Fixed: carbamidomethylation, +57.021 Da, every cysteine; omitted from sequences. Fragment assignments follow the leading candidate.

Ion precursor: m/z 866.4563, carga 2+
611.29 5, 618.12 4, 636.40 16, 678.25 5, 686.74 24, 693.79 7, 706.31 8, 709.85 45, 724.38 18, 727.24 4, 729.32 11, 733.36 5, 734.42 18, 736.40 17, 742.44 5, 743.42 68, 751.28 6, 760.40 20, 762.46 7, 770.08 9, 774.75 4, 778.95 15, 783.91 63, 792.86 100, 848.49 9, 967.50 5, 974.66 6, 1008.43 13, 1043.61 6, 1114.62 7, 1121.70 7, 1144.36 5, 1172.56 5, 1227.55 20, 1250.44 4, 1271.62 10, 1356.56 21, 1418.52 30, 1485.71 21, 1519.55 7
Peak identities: y5 618.12, y8 +KDF 1008.43, y9 +I 1121.70, y10 +E 1250.44, y12 +PA 1418.52, y12++ 709.85, y13 +T 1519.55, y13++ 760.40, b6 611.29, b7 +I 724.38, b9 +KD 967.50, b10 +F 1114.62, b11 +L 1227.55, b12 +E 1356.56, b13 +E 1485.71, b13++ 743.42, b14++ +V 792.86, y13-H2O++ 751.28, b7-H2O 706.31, b14-H2O++ 783.91
Sequences that fit:
* VLTPAEIKDFLEEVE (0.99)
Molecular formula: C79H126N16O27
Calculated mass: 1730.8978 Da
Share of listed intensity explained: 72%
Bonds covered: 11 of 14
Protein's organism: Oryza sativa

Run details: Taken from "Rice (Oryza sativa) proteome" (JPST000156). Sample origin: Oryza sativa. Recorded for this sample: material: undifferentiated cultured cells; extract: tryptic digest. The proteins had been digested by trypsin. Instrument: LTQ Orbitrap. The fragment scans are low resolution (about ±0.5 m/z).